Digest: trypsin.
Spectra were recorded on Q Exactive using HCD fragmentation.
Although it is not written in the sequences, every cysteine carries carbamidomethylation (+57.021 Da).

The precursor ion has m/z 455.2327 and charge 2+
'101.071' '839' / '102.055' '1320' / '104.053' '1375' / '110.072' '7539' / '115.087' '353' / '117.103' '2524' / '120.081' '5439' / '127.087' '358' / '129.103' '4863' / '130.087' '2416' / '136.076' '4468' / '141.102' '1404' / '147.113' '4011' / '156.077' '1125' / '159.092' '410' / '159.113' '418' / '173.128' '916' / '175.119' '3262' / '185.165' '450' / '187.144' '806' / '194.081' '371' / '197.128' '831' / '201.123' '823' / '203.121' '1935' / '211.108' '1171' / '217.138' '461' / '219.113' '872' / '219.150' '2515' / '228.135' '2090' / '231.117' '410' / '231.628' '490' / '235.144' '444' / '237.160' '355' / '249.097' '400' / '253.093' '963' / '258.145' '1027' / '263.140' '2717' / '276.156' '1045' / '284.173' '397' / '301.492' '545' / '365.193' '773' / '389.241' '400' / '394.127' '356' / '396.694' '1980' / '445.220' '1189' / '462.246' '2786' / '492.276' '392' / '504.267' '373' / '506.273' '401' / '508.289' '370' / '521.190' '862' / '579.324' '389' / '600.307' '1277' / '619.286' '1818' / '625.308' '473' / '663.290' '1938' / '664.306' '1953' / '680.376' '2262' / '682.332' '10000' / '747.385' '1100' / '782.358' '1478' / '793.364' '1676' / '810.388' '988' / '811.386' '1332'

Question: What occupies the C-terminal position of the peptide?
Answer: R, arginine.

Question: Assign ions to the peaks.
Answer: y1 = 175.119; y2 = 365.193; y3 = 462.246; y4 = 625.308; y5 = 682.332; y6 = 810.388; b2 = 228.135; y3-NH3 = 445.220; y6-NH3 = 793.364; b2-NH3 = 211.108; Q immonium = 101.071; Y immonium = 136.076; W immonium = 159.092

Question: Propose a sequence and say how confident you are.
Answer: {"VQGYPW(+3.99)R": 0.90}

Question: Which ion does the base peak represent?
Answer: m/z 682.332: y5, the last 5 residues (GYPWR), charge 1+.

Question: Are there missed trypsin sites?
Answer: Missed sites: 0.